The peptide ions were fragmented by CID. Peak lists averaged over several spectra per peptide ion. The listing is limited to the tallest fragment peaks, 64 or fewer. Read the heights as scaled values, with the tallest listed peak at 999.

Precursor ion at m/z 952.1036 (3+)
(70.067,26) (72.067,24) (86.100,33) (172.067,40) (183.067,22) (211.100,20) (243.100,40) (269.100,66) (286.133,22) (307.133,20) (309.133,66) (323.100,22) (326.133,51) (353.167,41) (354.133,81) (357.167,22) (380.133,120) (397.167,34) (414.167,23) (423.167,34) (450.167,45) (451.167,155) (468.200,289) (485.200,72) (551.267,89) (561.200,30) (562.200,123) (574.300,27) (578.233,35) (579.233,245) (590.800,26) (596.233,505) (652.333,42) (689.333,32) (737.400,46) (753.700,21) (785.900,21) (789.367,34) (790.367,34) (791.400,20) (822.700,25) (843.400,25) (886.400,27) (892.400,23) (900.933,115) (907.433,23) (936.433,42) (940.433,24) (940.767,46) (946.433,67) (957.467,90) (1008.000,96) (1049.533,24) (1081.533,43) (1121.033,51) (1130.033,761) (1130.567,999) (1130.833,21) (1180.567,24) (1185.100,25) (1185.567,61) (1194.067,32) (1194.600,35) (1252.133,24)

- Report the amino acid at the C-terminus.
  K (lysine).

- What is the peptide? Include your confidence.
  Q[Gln->pyro-Glu]AGNNQPFTLDDVQYMIFHTPFC[Carbamidomethyl]K
Confidence: 99%
Other possibilities: none found

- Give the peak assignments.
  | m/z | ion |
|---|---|
| 70.067 | Imm-P |
| 307.133 | y2 |
| 354.133 | b4 |
| 423.167 | int QYM |
| 450.167 | b5-H2O |
| 451.167 | b5-NH3 |
| 468.200 | b5 |
| 551.267 | y4 |
| 578.233 | b6-H2O |
| 579.233 | b6-NH3 |
| 590.800 | y9 2+ |
| 596.233 | b6 |
| 652.333 | y5 |
| 785.900 | y12 2+ |
| 789.367 | y6 |
| 790.367 | y6 iso1 |
| 843.400 | y13 2+ |
| 892.400 | y14-NH3 2+ |
| 900.933 | y14 2+ |
| 936.433 | y7 |
| 946.433 | p-NH3 3+ |
| 957.467 | y15 2+ |
| 1008.000 | y16 2+ |
| 1049.533 | y8 |
| 1081.533 | y17 2+ |
| 1121.033 | y18-H2O 2+ |
| 1130.033 | y18 2+ |
| 1180.567 | y9 |
| 1185.100 | y19-H2O 2+ |
| 1185.567 | y19-NH3 2+ |
| 1194.067 | y19 2+ |